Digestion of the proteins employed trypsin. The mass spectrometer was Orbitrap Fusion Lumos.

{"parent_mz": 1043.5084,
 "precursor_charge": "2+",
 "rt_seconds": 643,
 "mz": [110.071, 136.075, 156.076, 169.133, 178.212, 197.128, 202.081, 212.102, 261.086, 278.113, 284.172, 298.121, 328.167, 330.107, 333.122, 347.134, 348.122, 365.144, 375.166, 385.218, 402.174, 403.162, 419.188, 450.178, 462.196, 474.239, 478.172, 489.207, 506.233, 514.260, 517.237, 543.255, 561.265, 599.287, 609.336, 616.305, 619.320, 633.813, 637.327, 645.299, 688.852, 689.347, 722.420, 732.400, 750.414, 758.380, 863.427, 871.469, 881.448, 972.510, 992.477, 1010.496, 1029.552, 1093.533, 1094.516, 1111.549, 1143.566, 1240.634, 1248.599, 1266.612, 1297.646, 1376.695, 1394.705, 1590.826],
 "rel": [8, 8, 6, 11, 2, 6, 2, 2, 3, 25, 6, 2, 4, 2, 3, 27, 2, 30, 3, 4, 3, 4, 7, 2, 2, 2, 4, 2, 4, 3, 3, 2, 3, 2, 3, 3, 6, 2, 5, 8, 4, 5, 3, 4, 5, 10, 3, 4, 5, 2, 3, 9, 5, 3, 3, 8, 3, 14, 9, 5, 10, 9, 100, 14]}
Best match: YNSMPVPGPNGTILMETHK
Estimated probability: 99%
Also possible: none close
Modifications: none
Precursor error: -0.0 ppm
Matched intensity: 71%
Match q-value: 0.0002
Precursor neutral mass: 2085.002 Da
Fragment matches: 284.172 is y2; 385.218 is y3; 514.260 is y4; 645.299 is y5; 758.380 is y6; 871.469 is y7; 972.510 is y8; 1143.566 is y10; 1240.634 is y11; 1297.646 is y12; 1394.705 is y13; 1590.826 is y15; 278.113 is b2; 365.144 is b3; 1376.695 is y13-H2O; 688.852 is y13-H2O²⁺; 689.347 is y13-NH3²⁺; 261.086 is b2-NH3; 347.134 is b3-H2O; 348.122 is b3-NH3; 478.172 is b4-H2O; 169.133 is int(PV-CO); 197.128 is int(PV); 202.081 is int(NS); 212.102 is int(PN); 328.167 is int(MPV); 333.122 is int(NSM); 110.071 is imm(H); 136.075 is imm(Y)